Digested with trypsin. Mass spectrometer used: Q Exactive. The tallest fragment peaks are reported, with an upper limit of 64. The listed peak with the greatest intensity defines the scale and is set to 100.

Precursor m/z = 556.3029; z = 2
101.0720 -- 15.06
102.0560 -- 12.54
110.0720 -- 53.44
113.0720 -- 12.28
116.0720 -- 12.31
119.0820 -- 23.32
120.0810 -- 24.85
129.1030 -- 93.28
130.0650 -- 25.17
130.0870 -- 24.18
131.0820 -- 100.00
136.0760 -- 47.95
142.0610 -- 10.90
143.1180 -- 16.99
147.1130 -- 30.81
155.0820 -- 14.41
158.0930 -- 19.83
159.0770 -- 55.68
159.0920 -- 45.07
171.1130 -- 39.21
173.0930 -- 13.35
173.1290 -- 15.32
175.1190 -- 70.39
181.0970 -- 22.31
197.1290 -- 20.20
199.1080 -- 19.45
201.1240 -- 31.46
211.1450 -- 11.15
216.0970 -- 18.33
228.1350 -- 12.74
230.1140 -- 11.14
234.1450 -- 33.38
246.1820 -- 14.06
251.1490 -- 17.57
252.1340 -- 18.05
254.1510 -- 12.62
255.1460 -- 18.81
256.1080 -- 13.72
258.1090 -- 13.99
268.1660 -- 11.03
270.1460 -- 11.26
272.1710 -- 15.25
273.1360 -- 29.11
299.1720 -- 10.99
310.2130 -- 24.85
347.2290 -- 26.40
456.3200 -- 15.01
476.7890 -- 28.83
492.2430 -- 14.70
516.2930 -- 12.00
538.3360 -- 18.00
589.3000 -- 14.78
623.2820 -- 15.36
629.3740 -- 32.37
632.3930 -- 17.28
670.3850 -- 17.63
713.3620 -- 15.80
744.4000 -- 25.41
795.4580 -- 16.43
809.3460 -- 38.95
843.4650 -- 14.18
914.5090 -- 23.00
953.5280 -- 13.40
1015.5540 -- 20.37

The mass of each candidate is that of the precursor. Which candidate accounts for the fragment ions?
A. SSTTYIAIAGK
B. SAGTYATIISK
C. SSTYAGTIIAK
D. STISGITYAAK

B = SAGTYATIISK.

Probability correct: 99%
Fragment annotation:
131.0820	a2
129.1030	y1-H2O
159.0770	b2
136.0760	imm(Y)
234.1450	y2
147.1130	y1
347.2290	y3
130.0870	y1-NH3
216.0970	b3
632.3930	y6
795.4580	y7
953.5280	y9
230.1140	int. AGT